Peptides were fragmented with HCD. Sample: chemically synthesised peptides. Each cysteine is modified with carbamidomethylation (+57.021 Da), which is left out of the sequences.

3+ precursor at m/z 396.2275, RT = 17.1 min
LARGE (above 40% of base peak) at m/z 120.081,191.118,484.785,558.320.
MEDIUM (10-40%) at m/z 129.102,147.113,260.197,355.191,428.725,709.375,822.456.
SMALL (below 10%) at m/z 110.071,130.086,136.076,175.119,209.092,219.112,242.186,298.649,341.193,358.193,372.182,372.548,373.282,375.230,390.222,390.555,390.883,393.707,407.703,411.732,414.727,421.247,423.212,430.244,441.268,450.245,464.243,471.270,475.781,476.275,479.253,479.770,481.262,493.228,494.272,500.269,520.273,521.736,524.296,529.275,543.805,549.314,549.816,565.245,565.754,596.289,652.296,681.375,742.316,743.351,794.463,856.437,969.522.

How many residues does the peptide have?
Its length is 10 residues.

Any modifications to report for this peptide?
No modification to report.

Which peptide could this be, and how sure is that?
AFSQRSHLIK - very high, 99%

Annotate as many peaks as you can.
[(147.113, "y1"), (260.197, "y2"), (373.282, "y3"), (441.268, "y7²⁺"), (484.785, "y8²⁺"), (558.320, "y9²⁺"), (372.548, "y9³⁺"), (219.112, "b2"), (407.703, "b7²⁺"), (464.243, "b8²⁺"), (129.102, "y1-H2O"), (130.086, "y1-NH3"), (242.186, "y2-H2O"), (475.781, "y8-H2O²⁺"), (476.275, "y8-NH3²⁺"), (549.314, "y9-H2O²⁺"), (191.118, "a2"), (390.222, "p-H2O³⁺"), (390.555, "p-NH3³⁺"), (110.071, "H immonium"), (120.081, "F immonium"), (549.816, "y9-H2O²⁺+i")]